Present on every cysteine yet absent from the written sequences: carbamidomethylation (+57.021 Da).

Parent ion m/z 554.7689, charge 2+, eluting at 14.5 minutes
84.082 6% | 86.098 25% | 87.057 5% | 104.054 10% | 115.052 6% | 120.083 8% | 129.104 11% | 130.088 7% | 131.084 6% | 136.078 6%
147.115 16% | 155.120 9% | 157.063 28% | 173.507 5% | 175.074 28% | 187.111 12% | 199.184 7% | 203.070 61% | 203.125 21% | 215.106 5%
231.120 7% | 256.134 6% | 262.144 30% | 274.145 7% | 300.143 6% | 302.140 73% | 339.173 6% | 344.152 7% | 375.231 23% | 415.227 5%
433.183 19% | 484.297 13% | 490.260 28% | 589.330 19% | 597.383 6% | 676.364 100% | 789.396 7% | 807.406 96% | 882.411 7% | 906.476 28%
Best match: SDVMSVDIDK
Assignment confidence: secure
Elemental formula: C45H77N11O19S
Precursor mass error: +10.3 ppm
Matched intensity: 84%
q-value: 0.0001
Protein: Small ribosomal subunit protein RACK1 (ASC1, P38011)
Taxon: Saccharomyces cerevisiae
Assignments:
84.082 6% [imm. K-NH3] | 86.098 25% [imm. L/I] | 87.057 5% [unassigned] | 104.054 10% [imm. M] | 115.052 6% [unassigned] | 120.083 8% [unassigned] | 129.104 11% [y1-H2O] | 130.088 7% [y1-NH3] | 131.084 6% [unassigned] | 136.078 6% [unassigned]
147.115 16% [y1] | 155.120 9% [unassigned] | 157.063 28% [unassigned] | 173.507 5% [unassigned] | 175.074 28% [a2] | 187.111 12% [int. SV] | 199.184 7% [unassigned] | 203.070 61% [b2] | 203.125 21% [int. VM-CO] | 215.106 5% [int. DV]
231.120 7% [int. VM] | 256.134 6% [unassigned] | 262.144 30% [y2] | 274.145 7% [a3] | 300.143 6% [unassigned] | 302.140 73% [b3] | 339.173 6% [unassigned] | 344.152 7% [int. DID] | 375.231 23% [y3] | 415.227 5% [int. SVDI]
433.183 19% [b4] | 484.297 13% [unassigned] | 490.260 28% [y4] | 589.330 19% [y5] | 597.383 6% [unassigned] | 676.364 100% [y6] | 789.396 7% [y7-H2O] | 807.406 96% [y7] | 882.411 7% [unassigned] | 906.476 28% [y8]

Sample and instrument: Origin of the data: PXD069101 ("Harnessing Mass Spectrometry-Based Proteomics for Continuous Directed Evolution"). The origin of the sample is Saccharomyces cerevisiae. Digestion protease: trypsin. Peptides were fragmented with HCD.